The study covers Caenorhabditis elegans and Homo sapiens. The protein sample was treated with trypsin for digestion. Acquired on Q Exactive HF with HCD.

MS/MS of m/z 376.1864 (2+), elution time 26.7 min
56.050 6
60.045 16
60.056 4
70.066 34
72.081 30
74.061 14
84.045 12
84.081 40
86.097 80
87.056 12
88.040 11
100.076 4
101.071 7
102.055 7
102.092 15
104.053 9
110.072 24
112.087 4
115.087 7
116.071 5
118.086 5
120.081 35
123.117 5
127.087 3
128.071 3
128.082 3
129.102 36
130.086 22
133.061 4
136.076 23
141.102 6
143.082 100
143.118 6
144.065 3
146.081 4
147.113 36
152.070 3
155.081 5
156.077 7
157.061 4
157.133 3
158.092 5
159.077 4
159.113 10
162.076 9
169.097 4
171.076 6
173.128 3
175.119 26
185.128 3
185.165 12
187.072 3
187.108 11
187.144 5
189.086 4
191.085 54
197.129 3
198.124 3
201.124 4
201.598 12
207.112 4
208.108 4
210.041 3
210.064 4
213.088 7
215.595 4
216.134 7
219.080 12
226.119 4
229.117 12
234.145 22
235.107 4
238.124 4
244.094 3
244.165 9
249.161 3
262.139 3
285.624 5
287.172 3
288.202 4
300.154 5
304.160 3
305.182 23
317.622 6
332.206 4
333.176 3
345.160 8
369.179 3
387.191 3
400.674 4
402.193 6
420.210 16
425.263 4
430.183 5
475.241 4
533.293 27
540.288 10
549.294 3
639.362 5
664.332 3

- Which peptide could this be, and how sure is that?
  1. SMLDASK (0.99)

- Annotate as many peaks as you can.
  147.113 [y1]; 234.145 [y2]; 305.182 [y3]; 420.210 [y4]; 533.293 [y5]; 664.332 [y6]; 219.080 [b2]; 129.102 [y1-H2O]; 130.086 [y1-NH3]; 216.134 [y2-H2O]; 287.172 [y3-H2O]; 60.045 [a1]; 191.085 [a2]; 300.154 [int LDA]; 387.191 [int LDAS]; 84.081 [imm(K-NH3)]; 86.097 [imm(L/I)]; 88.040 [imm(D)]; 104.053 [imm(M)]

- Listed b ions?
  b2.

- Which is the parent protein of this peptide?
  carnitine O-palmitoyltransferase (cpt-1, Q9U2F2, Caenorhabditis elegans), residues 618 to 624.

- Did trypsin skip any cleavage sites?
  Zero missed sites.

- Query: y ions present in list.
  y1, y2, y3, y4, y5 and y6.